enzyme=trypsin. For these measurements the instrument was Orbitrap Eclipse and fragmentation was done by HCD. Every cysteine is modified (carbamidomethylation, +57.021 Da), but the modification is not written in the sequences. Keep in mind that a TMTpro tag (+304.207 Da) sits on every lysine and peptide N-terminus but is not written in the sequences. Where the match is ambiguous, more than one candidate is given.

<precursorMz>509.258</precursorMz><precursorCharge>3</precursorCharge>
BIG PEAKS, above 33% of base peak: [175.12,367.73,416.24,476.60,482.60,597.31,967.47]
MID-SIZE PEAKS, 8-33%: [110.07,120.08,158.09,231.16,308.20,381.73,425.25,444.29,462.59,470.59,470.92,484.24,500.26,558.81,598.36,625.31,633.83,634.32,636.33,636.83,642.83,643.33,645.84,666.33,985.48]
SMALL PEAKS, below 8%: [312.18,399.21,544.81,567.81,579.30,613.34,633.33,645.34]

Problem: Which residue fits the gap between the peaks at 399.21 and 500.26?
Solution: A difference of 101.05 is observed; it matches threonine (T), residue mass 101.05.

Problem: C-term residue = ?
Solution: R, that is, arginine.

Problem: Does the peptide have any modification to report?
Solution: Yes. To report: phosphorylation on S5.

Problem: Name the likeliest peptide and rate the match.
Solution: RPGFS[Phospho]PTSHR 99%

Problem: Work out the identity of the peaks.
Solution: 110.07 H immonium, 120.08 F immonium, 158.09 y1-17, 175.12 y1, 231.16 b1^2+, 308.20 b3^2+, 312.18 y2, 381.73 b4^2+, 399.21 y3, 416.24 b5-98^2+, 476.60 prec-98^3+, 484.24 y9-98^2+, 500.26 y4, 558.81 b8-98^2+, 579.30 y5-18, 597.31 y5, 598.36 b3-17, 666.33 y6-98, 967.47 y9-98